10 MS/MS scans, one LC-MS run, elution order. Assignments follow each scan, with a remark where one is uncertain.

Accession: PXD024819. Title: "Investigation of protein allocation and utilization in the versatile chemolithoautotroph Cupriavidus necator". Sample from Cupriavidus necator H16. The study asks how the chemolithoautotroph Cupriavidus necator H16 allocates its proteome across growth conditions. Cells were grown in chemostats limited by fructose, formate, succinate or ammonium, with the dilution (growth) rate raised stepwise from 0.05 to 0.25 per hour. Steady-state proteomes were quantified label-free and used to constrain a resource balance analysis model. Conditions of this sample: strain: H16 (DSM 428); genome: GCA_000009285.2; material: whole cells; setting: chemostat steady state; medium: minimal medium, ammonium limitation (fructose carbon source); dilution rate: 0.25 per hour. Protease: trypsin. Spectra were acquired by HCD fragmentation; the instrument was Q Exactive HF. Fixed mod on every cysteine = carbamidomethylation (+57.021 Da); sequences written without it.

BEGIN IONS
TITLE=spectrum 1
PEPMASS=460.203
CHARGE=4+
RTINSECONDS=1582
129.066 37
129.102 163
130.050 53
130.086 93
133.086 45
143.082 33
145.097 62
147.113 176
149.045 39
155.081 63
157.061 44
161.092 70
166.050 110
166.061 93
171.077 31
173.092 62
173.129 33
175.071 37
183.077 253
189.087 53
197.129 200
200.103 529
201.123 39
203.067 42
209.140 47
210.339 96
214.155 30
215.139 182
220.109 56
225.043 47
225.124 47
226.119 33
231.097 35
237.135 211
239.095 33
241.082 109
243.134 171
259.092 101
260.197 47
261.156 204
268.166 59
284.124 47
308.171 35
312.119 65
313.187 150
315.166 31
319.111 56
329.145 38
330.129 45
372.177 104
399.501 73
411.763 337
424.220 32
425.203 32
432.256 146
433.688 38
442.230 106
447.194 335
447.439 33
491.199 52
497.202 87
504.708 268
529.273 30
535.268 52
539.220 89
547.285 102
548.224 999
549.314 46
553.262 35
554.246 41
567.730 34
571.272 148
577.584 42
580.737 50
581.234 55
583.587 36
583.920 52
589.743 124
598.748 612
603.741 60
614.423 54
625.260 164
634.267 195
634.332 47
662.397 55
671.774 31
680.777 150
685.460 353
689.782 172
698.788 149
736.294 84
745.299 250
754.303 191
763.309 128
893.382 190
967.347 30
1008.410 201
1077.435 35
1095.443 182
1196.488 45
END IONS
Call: not identified

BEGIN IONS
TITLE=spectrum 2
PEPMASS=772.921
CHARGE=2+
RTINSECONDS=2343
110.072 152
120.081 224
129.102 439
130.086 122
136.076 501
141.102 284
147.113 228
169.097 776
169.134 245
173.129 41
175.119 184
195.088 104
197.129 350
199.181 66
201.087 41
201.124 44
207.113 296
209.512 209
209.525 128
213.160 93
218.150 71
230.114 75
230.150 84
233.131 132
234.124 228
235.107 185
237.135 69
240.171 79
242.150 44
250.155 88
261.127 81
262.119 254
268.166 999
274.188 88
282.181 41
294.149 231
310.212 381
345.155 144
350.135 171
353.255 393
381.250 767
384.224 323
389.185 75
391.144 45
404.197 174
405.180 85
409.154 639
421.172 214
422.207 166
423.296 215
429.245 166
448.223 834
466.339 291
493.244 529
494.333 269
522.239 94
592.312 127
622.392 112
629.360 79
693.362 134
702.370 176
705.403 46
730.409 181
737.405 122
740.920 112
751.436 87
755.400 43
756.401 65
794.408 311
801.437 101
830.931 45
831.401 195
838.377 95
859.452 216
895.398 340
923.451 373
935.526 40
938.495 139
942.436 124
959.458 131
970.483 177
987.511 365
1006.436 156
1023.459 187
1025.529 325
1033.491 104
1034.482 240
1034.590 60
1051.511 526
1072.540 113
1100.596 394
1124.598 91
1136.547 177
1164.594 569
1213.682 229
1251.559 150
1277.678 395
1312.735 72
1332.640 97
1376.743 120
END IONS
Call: no confident match

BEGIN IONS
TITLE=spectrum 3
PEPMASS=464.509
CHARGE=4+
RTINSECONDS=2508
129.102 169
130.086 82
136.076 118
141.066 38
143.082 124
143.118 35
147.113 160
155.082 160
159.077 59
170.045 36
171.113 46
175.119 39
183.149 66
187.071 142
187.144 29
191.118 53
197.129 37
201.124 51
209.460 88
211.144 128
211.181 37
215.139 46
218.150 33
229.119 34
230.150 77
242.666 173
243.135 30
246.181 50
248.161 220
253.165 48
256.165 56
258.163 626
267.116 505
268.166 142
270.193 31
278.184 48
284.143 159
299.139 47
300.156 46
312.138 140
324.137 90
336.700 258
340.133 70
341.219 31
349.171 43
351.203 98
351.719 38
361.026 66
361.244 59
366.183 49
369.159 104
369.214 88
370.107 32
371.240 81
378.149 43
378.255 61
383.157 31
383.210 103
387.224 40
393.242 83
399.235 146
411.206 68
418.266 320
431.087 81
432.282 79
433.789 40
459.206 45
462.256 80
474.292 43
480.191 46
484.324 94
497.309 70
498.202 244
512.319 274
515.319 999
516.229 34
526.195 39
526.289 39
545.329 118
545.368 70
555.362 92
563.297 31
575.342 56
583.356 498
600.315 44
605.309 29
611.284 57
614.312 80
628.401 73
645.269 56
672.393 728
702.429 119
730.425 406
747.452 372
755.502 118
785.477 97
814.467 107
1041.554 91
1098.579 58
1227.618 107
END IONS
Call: no confident match

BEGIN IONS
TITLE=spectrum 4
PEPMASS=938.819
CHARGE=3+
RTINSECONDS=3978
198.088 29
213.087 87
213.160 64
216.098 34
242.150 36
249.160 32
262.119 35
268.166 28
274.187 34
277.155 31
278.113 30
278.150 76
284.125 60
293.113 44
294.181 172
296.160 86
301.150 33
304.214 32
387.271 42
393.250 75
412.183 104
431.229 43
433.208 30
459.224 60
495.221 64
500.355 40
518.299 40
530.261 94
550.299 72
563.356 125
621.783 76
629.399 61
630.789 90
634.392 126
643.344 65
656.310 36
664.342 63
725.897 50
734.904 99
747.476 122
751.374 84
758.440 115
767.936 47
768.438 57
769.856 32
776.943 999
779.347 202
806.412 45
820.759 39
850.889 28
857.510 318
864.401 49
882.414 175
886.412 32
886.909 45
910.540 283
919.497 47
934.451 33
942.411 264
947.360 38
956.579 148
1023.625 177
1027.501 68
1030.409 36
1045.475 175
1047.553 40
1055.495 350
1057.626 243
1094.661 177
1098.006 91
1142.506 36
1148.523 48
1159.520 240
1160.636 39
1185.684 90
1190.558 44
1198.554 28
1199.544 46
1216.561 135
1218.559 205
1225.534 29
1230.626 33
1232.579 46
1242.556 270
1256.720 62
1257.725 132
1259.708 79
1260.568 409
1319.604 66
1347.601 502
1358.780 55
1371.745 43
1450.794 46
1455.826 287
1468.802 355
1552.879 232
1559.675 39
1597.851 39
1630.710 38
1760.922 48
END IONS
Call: unknown
Several fragments fit a peptide of similar m/z: RAYSWDYIYEPDAQTVVEELLVR [z=3] - y2 274.187, y3 387.271, y4 500.355, y5 629.399, y6 758.440, b6 779.347, y7 857.510, b7 942.411, y8 956.579, b8 1055.495, y9 1057.626, y10 1185.684, b9 1218.559, y11 1256.720, b10 1347.601, y12 1371.745, y13 1468.802, b12 1559.675, y14 1597.851, b13 1630.710

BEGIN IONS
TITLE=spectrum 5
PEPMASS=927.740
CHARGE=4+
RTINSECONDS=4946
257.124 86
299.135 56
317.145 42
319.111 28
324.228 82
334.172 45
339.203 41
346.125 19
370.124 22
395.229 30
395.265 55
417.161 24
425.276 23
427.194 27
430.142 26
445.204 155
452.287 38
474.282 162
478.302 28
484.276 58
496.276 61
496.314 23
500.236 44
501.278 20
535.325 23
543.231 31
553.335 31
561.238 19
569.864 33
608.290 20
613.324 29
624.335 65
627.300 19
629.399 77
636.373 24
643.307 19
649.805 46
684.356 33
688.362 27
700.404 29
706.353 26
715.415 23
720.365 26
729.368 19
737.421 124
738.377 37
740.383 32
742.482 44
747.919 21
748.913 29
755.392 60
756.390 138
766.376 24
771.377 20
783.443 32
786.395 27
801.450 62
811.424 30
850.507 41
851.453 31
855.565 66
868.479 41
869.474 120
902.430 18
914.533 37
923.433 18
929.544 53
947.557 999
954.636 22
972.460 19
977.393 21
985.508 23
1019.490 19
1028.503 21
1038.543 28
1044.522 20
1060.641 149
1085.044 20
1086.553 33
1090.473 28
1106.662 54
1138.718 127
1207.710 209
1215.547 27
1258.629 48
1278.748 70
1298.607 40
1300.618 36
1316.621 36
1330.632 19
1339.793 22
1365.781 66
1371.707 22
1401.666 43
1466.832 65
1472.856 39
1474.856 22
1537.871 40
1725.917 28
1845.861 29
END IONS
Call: unknown

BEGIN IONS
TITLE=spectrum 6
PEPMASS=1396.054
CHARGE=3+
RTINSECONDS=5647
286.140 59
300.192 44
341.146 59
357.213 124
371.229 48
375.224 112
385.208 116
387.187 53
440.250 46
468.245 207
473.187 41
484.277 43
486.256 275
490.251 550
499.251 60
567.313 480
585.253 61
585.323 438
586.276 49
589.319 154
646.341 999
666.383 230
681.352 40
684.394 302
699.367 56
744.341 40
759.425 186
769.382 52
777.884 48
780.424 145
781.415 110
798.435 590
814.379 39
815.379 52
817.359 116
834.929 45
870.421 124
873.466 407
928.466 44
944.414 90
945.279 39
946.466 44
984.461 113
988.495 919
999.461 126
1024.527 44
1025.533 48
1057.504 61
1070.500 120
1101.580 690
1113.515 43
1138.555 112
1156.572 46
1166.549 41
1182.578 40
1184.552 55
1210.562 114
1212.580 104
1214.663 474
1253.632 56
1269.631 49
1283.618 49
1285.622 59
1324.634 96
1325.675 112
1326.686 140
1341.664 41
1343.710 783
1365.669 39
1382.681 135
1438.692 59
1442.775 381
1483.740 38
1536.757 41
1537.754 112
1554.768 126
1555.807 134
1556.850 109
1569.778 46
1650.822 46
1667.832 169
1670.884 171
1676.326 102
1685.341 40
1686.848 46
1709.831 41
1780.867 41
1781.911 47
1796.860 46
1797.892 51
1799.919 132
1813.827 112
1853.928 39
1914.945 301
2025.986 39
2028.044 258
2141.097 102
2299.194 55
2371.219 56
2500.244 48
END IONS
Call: none found

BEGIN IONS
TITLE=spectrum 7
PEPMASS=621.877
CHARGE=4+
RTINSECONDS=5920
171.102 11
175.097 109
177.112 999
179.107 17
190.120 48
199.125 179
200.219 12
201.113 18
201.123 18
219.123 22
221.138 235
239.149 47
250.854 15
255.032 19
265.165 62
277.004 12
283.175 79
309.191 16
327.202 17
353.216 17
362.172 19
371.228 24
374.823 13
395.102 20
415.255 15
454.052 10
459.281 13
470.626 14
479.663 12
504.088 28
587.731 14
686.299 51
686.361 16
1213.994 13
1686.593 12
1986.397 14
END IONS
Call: unassigned

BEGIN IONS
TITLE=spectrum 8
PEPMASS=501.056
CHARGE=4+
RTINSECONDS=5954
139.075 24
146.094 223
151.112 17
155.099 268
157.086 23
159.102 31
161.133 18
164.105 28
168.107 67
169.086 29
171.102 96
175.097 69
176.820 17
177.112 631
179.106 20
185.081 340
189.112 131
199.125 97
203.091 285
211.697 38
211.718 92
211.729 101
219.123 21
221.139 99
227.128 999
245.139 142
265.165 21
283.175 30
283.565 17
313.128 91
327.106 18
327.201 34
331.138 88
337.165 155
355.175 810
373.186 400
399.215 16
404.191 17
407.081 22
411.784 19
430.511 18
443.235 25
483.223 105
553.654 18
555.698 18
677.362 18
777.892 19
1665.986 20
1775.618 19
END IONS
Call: not identified

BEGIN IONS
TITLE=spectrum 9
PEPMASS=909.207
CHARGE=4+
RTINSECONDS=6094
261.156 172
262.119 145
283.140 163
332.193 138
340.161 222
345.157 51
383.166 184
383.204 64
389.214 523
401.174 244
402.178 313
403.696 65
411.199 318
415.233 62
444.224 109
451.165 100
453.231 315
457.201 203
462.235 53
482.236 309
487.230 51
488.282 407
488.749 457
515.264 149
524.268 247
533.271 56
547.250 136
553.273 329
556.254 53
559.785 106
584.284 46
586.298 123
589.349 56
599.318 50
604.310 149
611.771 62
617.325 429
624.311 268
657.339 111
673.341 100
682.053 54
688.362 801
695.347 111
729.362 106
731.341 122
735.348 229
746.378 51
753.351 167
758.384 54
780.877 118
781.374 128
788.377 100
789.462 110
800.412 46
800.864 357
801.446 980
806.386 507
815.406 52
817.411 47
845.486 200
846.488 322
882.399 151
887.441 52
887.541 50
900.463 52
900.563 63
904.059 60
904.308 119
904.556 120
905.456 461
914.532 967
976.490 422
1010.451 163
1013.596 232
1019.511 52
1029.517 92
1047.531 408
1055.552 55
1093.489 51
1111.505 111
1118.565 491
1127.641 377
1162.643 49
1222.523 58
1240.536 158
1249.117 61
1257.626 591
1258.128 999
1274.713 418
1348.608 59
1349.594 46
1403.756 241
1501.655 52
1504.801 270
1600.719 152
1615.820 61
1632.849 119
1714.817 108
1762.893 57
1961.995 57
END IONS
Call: unknown

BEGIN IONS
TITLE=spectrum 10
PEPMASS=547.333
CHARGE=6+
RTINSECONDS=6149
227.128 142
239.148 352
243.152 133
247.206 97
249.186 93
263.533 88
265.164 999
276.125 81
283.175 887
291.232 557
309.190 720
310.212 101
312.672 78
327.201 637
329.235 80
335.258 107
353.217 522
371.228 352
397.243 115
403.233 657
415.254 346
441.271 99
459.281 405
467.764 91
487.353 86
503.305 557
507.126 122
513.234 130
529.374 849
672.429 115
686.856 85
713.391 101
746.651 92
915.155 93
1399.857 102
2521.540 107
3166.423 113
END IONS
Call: no peptide assigned